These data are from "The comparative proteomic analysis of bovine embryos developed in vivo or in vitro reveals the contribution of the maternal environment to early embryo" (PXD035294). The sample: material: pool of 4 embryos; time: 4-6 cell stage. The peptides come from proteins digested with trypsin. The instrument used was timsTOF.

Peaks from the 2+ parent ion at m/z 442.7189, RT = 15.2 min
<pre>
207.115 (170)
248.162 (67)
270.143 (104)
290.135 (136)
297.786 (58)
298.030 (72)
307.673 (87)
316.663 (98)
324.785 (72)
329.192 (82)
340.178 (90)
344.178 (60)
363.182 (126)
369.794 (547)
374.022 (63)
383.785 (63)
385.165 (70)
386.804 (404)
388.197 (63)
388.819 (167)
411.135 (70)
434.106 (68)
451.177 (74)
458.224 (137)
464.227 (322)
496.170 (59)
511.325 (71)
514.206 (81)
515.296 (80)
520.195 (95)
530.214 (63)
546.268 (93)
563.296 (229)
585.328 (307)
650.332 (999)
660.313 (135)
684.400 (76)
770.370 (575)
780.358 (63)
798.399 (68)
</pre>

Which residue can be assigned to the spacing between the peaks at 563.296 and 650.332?
They sit 87.036 apart, and that matches serine (S) (residue mass 87.032).

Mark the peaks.
248.162 (y2 +TK), 363.182 (y3 +D), 464.227 (y4 +T), 563.296 (y5 +V), 650.332 (y6 +S), 546.268 (y5-17), 316.663 (y6-18^2), 780.358 (y7-17), 207.115 (a2)

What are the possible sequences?
SFSVTDTK
Probability correct: 99%
Could also be: nothing close

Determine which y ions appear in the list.
y2, y3, y4, y5 and y6.